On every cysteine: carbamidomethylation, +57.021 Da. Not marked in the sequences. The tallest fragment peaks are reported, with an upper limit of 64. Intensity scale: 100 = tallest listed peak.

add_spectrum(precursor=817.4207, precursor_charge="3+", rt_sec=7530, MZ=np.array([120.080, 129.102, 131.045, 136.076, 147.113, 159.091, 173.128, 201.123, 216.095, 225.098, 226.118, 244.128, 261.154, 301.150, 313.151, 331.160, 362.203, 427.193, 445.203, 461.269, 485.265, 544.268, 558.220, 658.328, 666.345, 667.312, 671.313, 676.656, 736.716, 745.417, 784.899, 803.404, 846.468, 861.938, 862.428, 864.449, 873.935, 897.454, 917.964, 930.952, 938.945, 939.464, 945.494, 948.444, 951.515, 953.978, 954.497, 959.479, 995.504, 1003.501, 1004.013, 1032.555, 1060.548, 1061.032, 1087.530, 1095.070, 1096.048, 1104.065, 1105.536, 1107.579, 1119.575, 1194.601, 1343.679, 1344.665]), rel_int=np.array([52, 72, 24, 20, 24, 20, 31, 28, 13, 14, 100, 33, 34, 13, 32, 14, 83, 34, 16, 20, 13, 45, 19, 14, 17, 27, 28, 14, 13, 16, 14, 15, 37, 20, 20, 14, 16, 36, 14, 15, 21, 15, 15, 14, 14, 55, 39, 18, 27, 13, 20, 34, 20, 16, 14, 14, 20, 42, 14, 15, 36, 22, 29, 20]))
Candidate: (+43.01)-SLSNVIAHEISHSWTGNLVTNK
Estimated confidence: very likely
Elemental formula: C106H168N32O35; Calculated mass: 2449.2350 Da; Mass error: +2.2 ppm; Matched intensity: 69%; Bonds covered: 18 of 21; Protein's organism: Homo sapiens; Measured neutral mass: 2449.240 Da; Residues whose order the peaks leave open: H8-I10, G16-N17
Fragment assignments:
* 129.102 = y1-H2O
* 131.045 = b1
* 147.113 = y1
* 159.091 = immonium W
* 173.128 = int(LS-CO)
* 201.123 = int(LS)
* 216.095 = int(TN)
* 225.098 = int(SH)
* 226.118 = b2-H2O
* 244.128 = b2
* 261.154 = y2
* 301.150 = int(SNV)
* 313.151 = b3-H2O
* 331.160 = b3
* 362.203 = y3
* 427.193 = b4-H2O
* 445.203 = b4
* 461.269 = y4
* 544.268 = b5
* 666.345 = b12²⁺
* 745.417 = y7
* 784.899 = y14-NH3²⁺
* 846.468 = y8
* 861.938 = y15²⁺
* 897.454 = y16²⁺
* 938.945 = b17²⁺
* 945.494 = y17-NH3²⁺
* 953.978 = y17²⁺
* 995.504 = b18²⁺
* 1032.555 = y9
* 1060.548 = y19²⁺
* 1095.070 = y20-H2O²⁺
* 1104.065 = y20²⁺
* 1107.579 = b10
* 1119.575 = y10
* 1194.601 = b11
* 1343.679 = y12

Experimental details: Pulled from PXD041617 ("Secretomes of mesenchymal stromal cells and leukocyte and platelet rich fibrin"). Organism: Homo sapiens. Conditioned media (48 h supplement-free culture or L-PRF), 3 kDa ultrafiltration, BCA assay, 10 µg protein trypsin digested; 0.5 µg peptides on Ultimate 3000 nano-LC with Orbitrap Exploris 480, label-free quantitation. Sample details: material: L-PRF conditioned medium; extract: conditioned medium, 3 kDa ultrafiltration. Protease for the digest: trypsin. Precursor fragmentation: HCD.